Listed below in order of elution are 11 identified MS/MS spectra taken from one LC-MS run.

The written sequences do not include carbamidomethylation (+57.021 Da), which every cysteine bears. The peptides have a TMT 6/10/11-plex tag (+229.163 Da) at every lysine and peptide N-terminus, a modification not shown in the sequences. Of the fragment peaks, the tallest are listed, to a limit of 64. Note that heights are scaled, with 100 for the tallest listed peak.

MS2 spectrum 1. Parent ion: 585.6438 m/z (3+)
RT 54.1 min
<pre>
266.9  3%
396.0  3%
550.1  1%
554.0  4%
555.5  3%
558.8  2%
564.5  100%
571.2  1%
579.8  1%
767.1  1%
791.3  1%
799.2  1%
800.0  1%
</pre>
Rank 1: GM(+15.99)GFTPEEEKR (90%)
Modifications: oxidation on M2; Monoisotopic mass: 1753.9075 Da; Bond coverage: 2 of 10; From protein: beta-N-acetylhexosaminidase (PAPYR_883, A0ABQ8UT37); Residues: 836-846
Annotated peaks: y2^2 266.9, y4^2 396.0

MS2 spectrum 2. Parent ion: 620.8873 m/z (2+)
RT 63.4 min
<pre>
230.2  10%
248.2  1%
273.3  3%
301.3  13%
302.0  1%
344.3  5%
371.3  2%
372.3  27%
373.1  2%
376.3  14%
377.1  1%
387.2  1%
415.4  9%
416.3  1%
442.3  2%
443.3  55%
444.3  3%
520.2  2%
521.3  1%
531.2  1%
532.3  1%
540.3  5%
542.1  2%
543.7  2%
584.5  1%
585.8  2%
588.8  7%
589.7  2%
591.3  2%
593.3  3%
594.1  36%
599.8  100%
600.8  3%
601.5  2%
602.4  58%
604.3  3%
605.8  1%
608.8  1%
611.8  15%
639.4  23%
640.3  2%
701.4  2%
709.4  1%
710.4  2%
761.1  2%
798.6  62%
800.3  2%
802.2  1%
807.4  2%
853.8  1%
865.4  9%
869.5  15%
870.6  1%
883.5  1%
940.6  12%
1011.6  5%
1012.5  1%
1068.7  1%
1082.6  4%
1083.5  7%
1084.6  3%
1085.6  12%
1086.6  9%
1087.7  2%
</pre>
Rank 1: AAAPVPEK (99%)
Modifications: only the fixed ones; Monoisotopic mass: 1239.7593 Da; Bond coverage: 6 of 7; From protein: Uncharacterized protein (PAPYR_2312, A0ABQ8UQ33); Residues: 243-250
Annotated peaks: a1 273.3, b1 301.3, a2 344.3, b2 372.3, b2+i 373.1, y1 376.3, y1+i 377.1, a3 415.4, b3 443.3, b3+i 444.3, b4 540.3, y3 602.4, p-18^2 611.8, b5 639.4, b5+i 640.3, y4 701.4, y5 798.6, b7 865.4, y6 869.5, y6+i 870.6, y7 940.6

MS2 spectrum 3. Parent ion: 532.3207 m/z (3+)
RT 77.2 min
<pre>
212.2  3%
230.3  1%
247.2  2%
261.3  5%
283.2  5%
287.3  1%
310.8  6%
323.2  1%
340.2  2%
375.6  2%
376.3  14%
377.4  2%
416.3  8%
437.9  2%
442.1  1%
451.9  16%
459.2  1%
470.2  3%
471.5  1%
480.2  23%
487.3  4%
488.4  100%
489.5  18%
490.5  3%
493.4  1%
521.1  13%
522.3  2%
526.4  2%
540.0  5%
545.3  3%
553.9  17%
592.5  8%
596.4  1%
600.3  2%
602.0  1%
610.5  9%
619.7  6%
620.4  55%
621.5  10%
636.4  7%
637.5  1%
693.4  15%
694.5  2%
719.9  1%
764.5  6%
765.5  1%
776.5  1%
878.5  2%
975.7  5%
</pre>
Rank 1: GPHVPNAGFIK (99%)
Modifications: only the fixed ones; Monoisotopic mass: 1593.9397 Da; Bond coverage: 7 of 10; From protein: threonine--tRNA ligase (PAPYR_30, A0ABQ8UUP6); Residues: 190-200
Annotated peaks: b3^2 261.3, b4^2 310.8, y1 376.3, y1+i 377.4, b6^2 416.3, b7^2 451.9, b8^2 480.2, y7^2 488.4, b3 521.1, b3+i 522.3, p-18^3 526.4, b9^2 553.9, a4 592.5, b10^2 610.5, b4 620.4, b4+i 621.5, y3 636.4, y3+i 637.5, y4 693.4, y4+i 694.5, y5 764.5, y5+i 765.5, y7 975.7

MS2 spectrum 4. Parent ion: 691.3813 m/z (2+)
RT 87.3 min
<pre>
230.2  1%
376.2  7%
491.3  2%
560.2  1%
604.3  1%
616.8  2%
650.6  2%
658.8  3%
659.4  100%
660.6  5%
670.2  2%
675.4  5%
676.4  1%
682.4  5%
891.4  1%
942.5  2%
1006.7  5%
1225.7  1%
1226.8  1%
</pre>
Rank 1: AMQM(+15.99)AIDK (90%); else AM(+15.99)QMAIDK (5%)
Positional isomers that this scan does not fully resolve.
Modifications: oxidation on M4; Monoisotopic mass: 1380.7511 Da; Bond coverage: 5 of 7; From protein: Lactate dehydrogenase (PAPYR_7734, A0ABQ8UGB2); Residues: 185-192
Annotated peaks, assuming the first: y1 376.2, y2 491.3, b3 560.2, y3 604.3, y4 675.4, y4+i 676.4, p-18^2 682.4, b6 891.4

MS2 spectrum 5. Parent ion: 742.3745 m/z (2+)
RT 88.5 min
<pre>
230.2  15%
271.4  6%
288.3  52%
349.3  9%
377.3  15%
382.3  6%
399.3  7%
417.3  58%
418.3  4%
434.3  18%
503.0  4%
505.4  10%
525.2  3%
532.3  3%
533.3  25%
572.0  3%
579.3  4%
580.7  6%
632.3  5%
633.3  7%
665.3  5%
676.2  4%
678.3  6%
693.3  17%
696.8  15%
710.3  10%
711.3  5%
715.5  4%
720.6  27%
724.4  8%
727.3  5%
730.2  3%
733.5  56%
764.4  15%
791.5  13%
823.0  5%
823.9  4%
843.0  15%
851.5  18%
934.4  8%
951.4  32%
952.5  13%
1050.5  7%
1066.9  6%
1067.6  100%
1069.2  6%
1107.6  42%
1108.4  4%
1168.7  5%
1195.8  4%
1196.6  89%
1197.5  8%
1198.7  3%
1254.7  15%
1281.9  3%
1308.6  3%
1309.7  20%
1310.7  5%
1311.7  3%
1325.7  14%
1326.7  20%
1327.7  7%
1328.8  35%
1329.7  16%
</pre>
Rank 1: FGVCASTDELR (99%)
Modifications: only the fixed ones; Monoisotopic mass: 1482.7340 Da; Bond coverage: 10 of 10; From protein: COMM domain-containing protein (PAPYR_2363, A0ABQ8UVB6); Residues: 16-26
Annotated peaks: y2 288.3, a1 349.3, b1 377.3, y3-18 399.3, y3 417.3, y3+i 418.3, b2 434.3, a3 505.4, y4 532.3, b3 533.3, y5 633.3, a4 665.3, b4 693.3, y6 720.6, p-18^2 733.5, b5 764.4, y7 791.5, b6 851.5, y8-17 or b7-18 934.4, y8 951.4, y9 1050.5, b8 1067.6, y10 1107.6, a9 1168.7, b9 1196.6, b9+i 1197.5, b10 1309.7, b10+i 1310.7

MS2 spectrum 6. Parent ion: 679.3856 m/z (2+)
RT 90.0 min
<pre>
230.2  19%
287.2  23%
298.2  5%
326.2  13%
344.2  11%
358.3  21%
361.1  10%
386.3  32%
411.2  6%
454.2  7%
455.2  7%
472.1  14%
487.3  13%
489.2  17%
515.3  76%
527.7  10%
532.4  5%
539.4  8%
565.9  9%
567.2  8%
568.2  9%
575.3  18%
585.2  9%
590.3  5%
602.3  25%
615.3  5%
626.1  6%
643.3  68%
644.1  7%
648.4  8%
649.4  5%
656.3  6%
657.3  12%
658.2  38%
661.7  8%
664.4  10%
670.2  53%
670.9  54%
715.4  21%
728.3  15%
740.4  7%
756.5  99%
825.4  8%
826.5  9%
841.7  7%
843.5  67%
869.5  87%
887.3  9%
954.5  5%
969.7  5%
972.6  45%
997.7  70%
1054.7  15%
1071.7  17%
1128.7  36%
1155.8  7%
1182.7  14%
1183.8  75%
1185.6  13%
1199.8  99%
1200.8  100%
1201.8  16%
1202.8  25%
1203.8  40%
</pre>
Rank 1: GVEQLLQGER (99%)
Modifications: only the fixed ones; Monoisotopic mass: 1356.7564 Da; Bond coverage: 9 of 9; From protein: Uncharacterized protein (PAPYR_3657, A0ABQ8UM59); Residues: 951-960
Annotated peaks: b1 287.2, y3-17 344.2, a2 358.3, y3 361.1, b2 386.3, y4-17 472.1, a3 487.3, y4 489.2, b3 515.3, y5 602.3, a4 615.3, b4 643.3, b4+i 644.1, p-18^2 670.2, y6 715.4, b5 756.5, y7-18 825.4, y7-17 826.5, y7 843.5, b6 869.5, y8-18 954.5, a7 969.7, y8 972.6, b7 997.7, b8 1054.7, y9 1071.7, b9 1183.8

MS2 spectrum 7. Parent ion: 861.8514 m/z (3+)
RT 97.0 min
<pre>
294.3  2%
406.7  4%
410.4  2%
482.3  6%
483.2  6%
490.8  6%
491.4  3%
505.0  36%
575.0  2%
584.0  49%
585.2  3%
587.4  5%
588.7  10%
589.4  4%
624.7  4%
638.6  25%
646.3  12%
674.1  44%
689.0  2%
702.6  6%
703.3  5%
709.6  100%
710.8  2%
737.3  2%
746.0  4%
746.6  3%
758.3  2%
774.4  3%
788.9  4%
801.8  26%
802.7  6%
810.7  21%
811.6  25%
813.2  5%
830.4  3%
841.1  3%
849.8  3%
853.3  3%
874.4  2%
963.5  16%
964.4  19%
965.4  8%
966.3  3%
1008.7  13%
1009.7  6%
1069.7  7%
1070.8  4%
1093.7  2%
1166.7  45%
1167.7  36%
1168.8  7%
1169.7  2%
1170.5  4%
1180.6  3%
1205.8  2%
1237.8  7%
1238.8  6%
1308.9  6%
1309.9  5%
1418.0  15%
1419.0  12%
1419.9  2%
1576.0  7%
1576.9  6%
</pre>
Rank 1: KPQPVPAVAAPPVVAQTAEVR (99%)
Modifications: only the fixed ones; Monoisotopic mass: 2582.5314 Da; Bond coverage: 8 of 20; From protein: Cobalamin biosynthesis protein CobT (PAPYR_335, A0ABQ8UVF1); Residues: 1360-1380
Annotated peaks: b1^2 294.3, b5^2 505.0, y11-18^2 575.0, y11^2 584.0, b1 587.4, b7^2 588.7, b8^2 638.6, y13-18^2 or y13-17^2 646.3, b9^2 674.1, b10^2 709.6, b11^2 758.3, y7 774.4, b5 1008.7, b5+i 1009.7, y10 1069.7, y10+i 1070.8, y11 1166.7, y11+i 1167.7, y12 1237.8, y12+i 1238.8, y13 1308.9, y13+i 1309.9, b10 1418.0, b10+i 1419.0, y16 1576.0, y16+i 1576.9

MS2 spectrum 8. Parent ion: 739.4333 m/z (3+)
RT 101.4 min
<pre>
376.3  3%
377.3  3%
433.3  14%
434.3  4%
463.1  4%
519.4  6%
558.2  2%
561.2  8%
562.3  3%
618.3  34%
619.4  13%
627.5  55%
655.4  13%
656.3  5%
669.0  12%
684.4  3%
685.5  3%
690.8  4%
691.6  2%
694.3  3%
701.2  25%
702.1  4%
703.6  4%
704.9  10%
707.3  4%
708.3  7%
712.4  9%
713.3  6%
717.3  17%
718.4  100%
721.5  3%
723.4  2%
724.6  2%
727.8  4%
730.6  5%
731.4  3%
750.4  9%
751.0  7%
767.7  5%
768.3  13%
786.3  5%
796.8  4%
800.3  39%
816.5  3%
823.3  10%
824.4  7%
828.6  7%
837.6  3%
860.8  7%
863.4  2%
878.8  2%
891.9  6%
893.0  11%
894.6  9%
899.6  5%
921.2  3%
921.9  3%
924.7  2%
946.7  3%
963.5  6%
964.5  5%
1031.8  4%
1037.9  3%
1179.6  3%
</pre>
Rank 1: RLPSGLAITDM(+15.99)VVGQGK (99%)
Modifications: oxidation on M11; Monoisotopic mass: 2215.2764 Da; Bond coverage: 8 of 16; From protein: peptidylprolyl isomerase (PAPYR_4128, A0ABQ8USL5); Residues: 553-569
Annotated peaks: y1 376.3, y2 433.3, y2+i 434.3, b8^2 519.4, y3 561.2, y3+i 562.3, y4 618.3, y4+i 619.4, b10^2 627.5, a4 655.4, b11^2 701.2, a5 712.4, y5 717.3, b12^2 750.4, b13^2 800.3, y6 816.5, b14^2 828.6, b15^2 893.0, y7 963.5, y9 1179.6

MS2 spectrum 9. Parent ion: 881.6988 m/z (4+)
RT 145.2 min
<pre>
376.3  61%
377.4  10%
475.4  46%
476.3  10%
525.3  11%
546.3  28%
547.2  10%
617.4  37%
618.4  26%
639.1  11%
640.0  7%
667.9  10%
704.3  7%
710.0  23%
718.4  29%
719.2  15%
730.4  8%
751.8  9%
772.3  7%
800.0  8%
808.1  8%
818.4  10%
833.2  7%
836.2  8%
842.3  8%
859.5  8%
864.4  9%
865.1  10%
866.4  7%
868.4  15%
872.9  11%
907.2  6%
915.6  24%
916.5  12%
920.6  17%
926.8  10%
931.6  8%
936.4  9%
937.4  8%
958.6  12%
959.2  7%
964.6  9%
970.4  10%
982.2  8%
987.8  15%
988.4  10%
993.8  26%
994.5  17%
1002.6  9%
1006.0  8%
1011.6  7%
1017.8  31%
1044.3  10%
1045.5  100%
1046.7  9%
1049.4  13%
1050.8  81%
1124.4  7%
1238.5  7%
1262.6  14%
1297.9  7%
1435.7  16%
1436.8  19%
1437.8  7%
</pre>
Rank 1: CMDDGGAINNGTPTTLSSGMVNVANSLAAVK (90%)
Modifications: only the fixed ones; Monoisotopic mass: 3522.7522 Da; Bond coverage: 13 of 30; From protein: 4-hydroxyphenylacetate decarboxylase-activating enzyme fusion protein (PAPYR_2001, A0ABQ8UUK9); Residues: 552-582
Annotated peaks: y1 376.3, y1+i 377.4, y2 475.4, y2+i 476.3, y3 546.3, y3+i 547.2, y4 617.4, y5 730.4, b15^2 868.4, b16-18^2 915.6, y7 931.6, b7 936.4, y8 1002.6, b18^2 1011.6, y19^2 1045.5, b8 1049.4, y21^2 1124.4, y23^2 1238.5, y11-17 1297.9, b12 1435.7

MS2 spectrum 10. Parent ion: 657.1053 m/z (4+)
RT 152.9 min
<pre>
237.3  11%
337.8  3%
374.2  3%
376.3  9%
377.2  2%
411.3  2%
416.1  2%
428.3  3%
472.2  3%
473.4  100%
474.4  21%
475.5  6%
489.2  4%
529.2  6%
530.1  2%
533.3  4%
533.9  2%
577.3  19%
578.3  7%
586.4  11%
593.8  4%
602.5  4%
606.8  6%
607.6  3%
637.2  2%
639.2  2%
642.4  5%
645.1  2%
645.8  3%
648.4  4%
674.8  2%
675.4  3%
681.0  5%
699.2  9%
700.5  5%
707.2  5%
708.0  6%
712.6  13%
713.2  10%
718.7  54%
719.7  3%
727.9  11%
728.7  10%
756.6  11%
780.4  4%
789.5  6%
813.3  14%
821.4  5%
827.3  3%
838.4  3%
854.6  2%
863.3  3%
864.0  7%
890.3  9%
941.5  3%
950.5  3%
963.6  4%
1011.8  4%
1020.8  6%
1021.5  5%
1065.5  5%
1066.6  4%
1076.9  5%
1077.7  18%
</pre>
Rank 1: SFLPFEDFNQGLTAENLPK (99%)
Modifications: only the fixed ones; Monoisotopic mass: 2624.3892 Da; Bond coverage: 11 of 18; From protein: YjjI family glycine radical enzyme (PAPYR_3993, A0ABQ8UL40); Residues: 9-27
Annotated peaks: y2^2 237.3, y1 376.3, y1+i 377.2, y2 473.4, y2+i 474.4, b3 577.3, b3+i 578.3, y3 586.4, b10-18^2 or b17^3 718.7, b10^2 727.9, b11^2 756.6, b12^2 813.3, b5 821.4, b14-18^2 890.3, b6 950.5, b15^2 963.6, b7 1065.5, b7+i 1066.6

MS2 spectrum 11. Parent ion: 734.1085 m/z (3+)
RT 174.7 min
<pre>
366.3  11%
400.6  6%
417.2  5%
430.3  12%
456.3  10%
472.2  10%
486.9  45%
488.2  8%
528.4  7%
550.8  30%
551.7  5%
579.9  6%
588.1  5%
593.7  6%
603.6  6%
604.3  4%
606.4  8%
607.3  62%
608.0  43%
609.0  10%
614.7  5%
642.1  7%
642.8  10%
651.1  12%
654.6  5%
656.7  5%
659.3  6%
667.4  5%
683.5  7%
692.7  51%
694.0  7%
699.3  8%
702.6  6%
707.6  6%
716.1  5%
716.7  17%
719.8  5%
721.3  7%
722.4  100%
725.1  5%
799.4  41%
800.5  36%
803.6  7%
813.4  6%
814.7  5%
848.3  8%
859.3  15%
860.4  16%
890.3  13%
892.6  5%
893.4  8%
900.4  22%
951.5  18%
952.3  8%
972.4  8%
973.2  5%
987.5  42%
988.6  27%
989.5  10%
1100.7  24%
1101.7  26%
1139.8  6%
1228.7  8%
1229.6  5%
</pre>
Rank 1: LLFQQLQISTPMVALLR (99%)
Modifications: only the fixed ones; Monoisotopic mass: 2199.3016 Da; Bond coverage: 10 of 16; From protein: Importin subunit alpha (PAPYR_3162, A0ABQ8UMY3); Residues: 50-66
Annotated peaks: b4^2 366.3, b5^2 430.3, b2 456.3, y4 472.2, b6^2 486.9, y10^2 550.8, b8^2 607.3, b9^2 651.1, b10-18^2 692.7, y6 702.6, y7 799.4, b5 859.3, y8 or b14^2 900.4, b6 972.4, b6+i 973.2, y9 987.5, y9+i 988.6, y10 or b7 1100.7, y11 1228.7, y11+i 1229.6

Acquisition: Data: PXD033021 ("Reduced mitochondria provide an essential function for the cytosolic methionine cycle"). The specimen is from Paratrimastix pyriformis. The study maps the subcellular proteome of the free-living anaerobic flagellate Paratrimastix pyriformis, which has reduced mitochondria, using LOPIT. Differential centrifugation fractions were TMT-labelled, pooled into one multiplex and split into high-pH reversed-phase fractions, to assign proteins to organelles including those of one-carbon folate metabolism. The sample: material: cells; tmt channels: differential centrifugation subcellular fractions (LOPIT). The peptides come from proteins digested with trypsin. The mass spectrometer used was Orbitrap Fusion, with CID as the fragmentation method. Fragments were measured at unit resolution, so match them within 0.5 m/z.